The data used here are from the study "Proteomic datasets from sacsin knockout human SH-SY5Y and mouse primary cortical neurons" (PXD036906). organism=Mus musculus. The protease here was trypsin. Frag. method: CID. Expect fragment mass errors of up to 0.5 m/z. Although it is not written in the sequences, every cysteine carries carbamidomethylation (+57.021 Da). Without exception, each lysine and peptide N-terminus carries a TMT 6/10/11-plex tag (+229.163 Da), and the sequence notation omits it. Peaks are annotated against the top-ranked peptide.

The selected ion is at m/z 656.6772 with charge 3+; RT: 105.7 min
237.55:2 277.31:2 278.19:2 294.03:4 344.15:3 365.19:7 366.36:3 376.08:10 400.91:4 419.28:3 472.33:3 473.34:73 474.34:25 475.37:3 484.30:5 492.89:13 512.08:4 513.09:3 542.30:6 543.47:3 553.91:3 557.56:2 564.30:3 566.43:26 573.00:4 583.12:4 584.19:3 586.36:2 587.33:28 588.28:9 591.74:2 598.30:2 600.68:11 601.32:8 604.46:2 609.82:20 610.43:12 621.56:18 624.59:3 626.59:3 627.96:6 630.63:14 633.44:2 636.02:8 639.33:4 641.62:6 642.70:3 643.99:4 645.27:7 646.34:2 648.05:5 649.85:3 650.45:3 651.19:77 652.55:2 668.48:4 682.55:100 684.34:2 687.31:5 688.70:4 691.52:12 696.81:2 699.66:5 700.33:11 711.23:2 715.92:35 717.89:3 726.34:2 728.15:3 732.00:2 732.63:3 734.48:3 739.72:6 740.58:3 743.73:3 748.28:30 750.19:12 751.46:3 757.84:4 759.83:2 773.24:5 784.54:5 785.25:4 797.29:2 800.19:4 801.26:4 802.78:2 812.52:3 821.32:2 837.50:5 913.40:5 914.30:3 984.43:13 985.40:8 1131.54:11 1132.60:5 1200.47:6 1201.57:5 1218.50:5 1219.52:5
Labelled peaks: 376.08 -> y1, 473.34 -> y2, 587.33 -> y3, 837.50 -> y5, 913.40 -> b5, 1131.54 -> b7, 566.43 -> b7^2, 691.52 -> b9^2, 748.28 -> b10^2, 682.55 -> b9-18^2, 365.19 -> a1, 492.89 -> y6^2 or b6^2, 600.68 -> b8-18^2 or y8-18^2, 609.82 -> y8^2 or b8^2, 750.19 -> b4 or y4, 984.43 -> y6 or b6, 474.34 -> y2 M+1, 588.28 -> y3 M+1, 914.30 -> b5 M+1, 1132.60 -> b7 M+1
Proposed sequence: YEDLYAFSYNPK (99%)
Modifications: only the fixed ones | Calculated mass: 1967.0082 Da | Bonds covered: 5 of 11 | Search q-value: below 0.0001 | Protein match: Phosphatidylinositol-3,5-bisphosphate 3-phosphatase MTMR6 (Mtmr6, Q8VE11) | Neutral mass: 1967.010 Da | Residues whose order the peaks leave open: Y1-Y5, A6-F7, S8-Y9